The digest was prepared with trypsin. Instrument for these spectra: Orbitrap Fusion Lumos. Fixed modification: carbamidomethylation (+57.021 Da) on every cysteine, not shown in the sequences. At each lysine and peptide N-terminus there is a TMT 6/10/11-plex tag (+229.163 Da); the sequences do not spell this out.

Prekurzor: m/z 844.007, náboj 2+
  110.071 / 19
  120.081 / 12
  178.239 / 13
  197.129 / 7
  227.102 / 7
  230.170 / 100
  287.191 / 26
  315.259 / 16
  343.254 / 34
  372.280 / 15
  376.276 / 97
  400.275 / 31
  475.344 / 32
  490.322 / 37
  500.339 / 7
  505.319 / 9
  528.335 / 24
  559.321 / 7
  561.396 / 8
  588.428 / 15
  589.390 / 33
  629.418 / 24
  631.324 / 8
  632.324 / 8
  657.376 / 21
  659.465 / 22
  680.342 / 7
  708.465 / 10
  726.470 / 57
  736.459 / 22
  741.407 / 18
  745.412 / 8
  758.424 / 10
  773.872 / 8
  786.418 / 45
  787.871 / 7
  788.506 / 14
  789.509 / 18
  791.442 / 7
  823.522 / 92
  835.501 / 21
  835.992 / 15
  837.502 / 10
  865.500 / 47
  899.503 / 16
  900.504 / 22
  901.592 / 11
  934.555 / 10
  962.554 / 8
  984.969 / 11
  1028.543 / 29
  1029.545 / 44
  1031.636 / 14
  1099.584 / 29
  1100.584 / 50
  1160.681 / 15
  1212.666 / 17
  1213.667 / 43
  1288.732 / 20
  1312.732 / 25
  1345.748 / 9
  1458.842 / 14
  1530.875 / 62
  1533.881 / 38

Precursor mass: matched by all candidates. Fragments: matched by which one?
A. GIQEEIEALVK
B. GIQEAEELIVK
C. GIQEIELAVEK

Select A (GIQEEIEALVK). Match counts for b and y ions: 15 for A, 9 for B and 8 for C.

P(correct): 99%
Fragment ions:
intact tag 230.170
y1 376.276
b5 786.418
y2 475.344
b2 400.275
b7 1028.543
b8 1099.584
b1 287.191
b3 528.335
y4 659.465
b4 657.376
b9 1212.666
b6 899.503
a2 372.280
y3 588.428
y5 788.506
y6 901.592
a5 758.424
a3 500.339